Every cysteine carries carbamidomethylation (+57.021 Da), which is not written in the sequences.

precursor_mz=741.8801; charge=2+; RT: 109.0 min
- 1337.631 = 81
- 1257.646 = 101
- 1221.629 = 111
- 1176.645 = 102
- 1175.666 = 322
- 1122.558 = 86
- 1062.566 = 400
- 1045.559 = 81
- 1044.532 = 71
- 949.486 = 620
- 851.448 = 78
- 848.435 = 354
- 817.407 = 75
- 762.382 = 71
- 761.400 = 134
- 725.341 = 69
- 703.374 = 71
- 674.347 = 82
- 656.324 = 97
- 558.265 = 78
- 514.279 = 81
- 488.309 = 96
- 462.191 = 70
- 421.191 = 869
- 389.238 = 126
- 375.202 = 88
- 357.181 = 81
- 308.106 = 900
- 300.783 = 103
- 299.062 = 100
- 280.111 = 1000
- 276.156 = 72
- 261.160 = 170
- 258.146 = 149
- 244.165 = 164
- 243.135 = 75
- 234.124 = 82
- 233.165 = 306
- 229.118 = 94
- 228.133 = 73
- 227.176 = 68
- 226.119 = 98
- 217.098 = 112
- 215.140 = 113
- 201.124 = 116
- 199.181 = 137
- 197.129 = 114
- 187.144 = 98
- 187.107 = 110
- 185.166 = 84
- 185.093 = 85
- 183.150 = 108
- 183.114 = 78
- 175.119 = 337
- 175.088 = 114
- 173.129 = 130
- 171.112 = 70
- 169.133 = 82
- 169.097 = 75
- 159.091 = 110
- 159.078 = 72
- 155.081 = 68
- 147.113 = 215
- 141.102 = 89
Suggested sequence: CFLLTSSADVIEK
Confidence: confident, 99%
Close rivals: none in contention
Molecular formula: C65H107N15O22S
Theoretical neutral mass: 1481.7436 Da
Error: +1.4 ppm
Bonds covered: 9 of 12
Protein's organism: Rattus norvegicus
Neutral mass: 1481.746 Da
Order not fixed by the main ion series: C1-F2, S7-D9
Peak assignments: 280.111 a2, 308.106 b2, 421.191 b3, 949.486 y9, 1062.566 y10, 848.435 y8, 1175.666 y11, 233.165 internal FL-28, 147.113 y1, 261.160 internal FL, 258.146 y2-18, 199.181 internal LL-28, 761.400 y7, 389.238 y3, 197.129 internal LT-18, 215.140 internal LT, 187.144 internal LT-28, 488.309 y4, 243.135 internal IE, 276.156 y2, 159.078 internal SA, 227.176 internal LL

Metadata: Source organism: Rattus norvegicus. Protease used: trypsin. The spectra come from Q Exactive, and fragmentation was by HCD.